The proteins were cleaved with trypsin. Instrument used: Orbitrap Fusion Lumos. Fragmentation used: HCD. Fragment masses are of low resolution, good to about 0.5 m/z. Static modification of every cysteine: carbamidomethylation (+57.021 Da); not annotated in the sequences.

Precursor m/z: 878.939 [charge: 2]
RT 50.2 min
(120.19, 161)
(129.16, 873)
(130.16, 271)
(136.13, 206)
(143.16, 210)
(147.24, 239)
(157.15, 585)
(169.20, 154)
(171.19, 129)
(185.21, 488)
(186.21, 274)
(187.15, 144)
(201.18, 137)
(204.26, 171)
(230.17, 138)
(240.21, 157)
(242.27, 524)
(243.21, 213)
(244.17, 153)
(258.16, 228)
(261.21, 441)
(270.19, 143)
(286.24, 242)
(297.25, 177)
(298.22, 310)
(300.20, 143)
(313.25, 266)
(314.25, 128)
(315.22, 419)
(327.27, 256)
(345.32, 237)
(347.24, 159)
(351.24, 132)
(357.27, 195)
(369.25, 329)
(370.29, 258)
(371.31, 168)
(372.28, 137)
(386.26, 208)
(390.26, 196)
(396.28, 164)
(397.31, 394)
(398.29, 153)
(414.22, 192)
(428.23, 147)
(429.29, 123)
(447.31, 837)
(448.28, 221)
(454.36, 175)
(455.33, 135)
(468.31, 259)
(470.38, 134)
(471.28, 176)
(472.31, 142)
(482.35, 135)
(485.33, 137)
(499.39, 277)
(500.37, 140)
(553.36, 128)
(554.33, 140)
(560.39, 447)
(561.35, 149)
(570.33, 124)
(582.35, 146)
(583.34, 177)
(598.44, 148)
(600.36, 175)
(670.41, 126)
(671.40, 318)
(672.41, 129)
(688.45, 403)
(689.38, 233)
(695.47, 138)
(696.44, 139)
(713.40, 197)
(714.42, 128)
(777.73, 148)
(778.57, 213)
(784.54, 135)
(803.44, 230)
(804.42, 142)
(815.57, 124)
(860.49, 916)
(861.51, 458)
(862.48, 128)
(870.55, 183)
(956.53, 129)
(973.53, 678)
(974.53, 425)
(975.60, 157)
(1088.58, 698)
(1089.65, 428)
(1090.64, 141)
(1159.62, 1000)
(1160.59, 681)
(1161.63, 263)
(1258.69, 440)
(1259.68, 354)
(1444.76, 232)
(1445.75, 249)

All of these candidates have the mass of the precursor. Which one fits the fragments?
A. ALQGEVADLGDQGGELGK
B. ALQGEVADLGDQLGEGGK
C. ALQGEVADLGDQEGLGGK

Candidate B, ALQGEVADLGDQLGEGGK. Matched b and y ions by option: 17 for A, 20 for B and 18 for C.

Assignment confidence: very high
Peak identities: 147.24 y1, 204.26 y2, 261.21 y3, 390.26 y4, 447.31 y5, 560.39 y6, 688.45 y7, 803.44 y8, 860.49 y9, 973.53 y10, 1088.58 y11, 1159.62 y12, 1258.69 y13, 1444.76 y15, 185.21 b2, 313.25 b3, 370.29 b4, 499.39 b5, 598.44 b6, 784.54 b8, 129.16 y1-H2O, 670.41 y7-H2O, 671.40 y7-NH3, 956.53 y10-NH3, 482.35 b5-NH3, 157.15 a2, 471.28 a5, 570.33 a6, 448.28 y5 iso1, 561.35 y6 iso1, 672.41 y7-NH3 iso1, 689.38 y7 iso1, 804.42 y8 iso1, 861.51 y9 iso1, 974.53 y10 iso1, 1089.65 y11 iso1, 1160.59 y12 iso1, 1259.68 y13 iso1, 1445.75 y15 iso1